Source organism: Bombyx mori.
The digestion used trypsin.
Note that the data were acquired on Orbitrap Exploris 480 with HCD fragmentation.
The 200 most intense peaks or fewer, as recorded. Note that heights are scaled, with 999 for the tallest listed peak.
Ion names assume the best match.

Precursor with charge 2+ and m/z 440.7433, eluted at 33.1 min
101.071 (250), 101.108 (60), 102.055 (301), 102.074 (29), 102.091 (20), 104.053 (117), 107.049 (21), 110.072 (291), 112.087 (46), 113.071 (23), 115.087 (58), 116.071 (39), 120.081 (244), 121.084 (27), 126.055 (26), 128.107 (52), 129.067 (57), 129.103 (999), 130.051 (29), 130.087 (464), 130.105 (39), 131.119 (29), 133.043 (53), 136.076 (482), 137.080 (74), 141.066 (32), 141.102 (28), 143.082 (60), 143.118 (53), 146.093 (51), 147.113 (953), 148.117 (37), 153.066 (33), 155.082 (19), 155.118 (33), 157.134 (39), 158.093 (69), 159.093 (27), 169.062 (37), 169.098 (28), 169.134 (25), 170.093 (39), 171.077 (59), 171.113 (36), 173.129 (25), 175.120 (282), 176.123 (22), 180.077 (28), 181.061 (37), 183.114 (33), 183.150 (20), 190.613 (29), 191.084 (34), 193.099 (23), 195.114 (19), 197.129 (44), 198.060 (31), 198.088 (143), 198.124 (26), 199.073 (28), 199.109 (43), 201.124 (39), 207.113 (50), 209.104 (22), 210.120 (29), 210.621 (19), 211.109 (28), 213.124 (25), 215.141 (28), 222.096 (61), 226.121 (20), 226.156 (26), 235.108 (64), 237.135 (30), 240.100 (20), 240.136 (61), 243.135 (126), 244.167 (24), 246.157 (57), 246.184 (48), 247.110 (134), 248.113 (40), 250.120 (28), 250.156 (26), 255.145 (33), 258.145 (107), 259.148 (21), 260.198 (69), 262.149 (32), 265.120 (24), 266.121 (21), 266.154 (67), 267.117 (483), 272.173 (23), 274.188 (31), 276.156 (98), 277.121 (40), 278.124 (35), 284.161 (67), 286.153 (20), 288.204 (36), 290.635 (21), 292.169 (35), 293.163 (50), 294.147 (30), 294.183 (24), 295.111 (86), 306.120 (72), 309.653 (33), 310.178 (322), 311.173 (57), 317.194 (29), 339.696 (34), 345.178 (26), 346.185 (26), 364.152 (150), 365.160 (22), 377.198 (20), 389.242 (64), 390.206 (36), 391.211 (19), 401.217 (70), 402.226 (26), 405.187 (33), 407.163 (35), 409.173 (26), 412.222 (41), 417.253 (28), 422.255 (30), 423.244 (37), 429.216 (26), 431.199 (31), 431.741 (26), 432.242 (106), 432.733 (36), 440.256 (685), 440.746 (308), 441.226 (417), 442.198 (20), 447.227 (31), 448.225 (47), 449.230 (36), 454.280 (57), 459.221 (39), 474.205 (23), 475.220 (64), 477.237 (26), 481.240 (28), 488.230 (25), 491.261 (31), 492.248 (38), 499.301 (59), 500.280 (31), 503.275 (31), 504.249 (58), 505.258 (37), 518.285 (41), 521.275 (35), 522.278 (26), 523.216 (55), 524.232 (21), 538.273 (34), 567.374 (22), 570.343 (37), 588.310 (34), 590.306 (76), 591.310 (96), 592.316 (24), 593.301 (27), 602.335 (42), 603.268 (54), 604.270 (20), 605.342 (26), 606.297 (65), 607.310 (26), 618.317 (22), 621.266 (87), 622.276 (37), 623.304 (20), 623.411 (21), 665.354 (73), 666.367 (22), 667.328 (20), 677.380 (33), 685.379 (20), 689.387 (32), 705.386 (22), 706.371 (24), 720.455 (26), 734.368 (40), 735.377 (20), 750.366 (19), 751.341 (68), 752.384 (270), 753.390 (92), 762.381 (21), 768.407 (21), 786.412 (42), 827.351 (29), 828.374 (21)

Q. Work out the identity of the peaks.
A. 101.108 = a1; 102.055 = imm(E); 120.081 = imm(F); 121.084 = imm(F)+i; 129.103 = y1-18; 130.087 = y1-17; 130.105 = y1-18+i; 147.113 = y1; 148.117 = y1+i; 198.124 = b2-18; 199.109 = b2-17; 258.145 = y2-18; 259.148 = y2-18+i; 276.156 = y2; 364.152 = int SFE; 389.242 = y3; 390.206 = int FEI; 391.211 = int FEI+i; 431.741 = precursor-18^2; 440.746 = precursor^2; 475.220 = b4-17; 477.237 = int SFEI; 492.248 = b4; 500.280 = y4-18; 518.285 = y4; 588.310 = b5-17; 665.354 = y5; 734.368 = b6; 735.377 = b6+i; 752.384 = y6; 753.390 = y6+i

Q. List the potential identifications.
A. KSFEIEK 0.99

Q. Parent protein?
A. Titin (A0A8R2R2V0), residues 885 to 891; number of other genes with the same peptide: 2.

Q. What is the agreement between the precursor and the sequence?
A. The theoretical m/z is 440.7424, which gives an error of +2.1 ppm.

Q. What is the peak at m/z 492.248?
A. Assignment for m/z 492.248: b4, i.e. the first 4 residues (KSFE), charge 1+.

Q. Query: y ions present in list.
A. y1, y2, y3, y4, y5 and y6.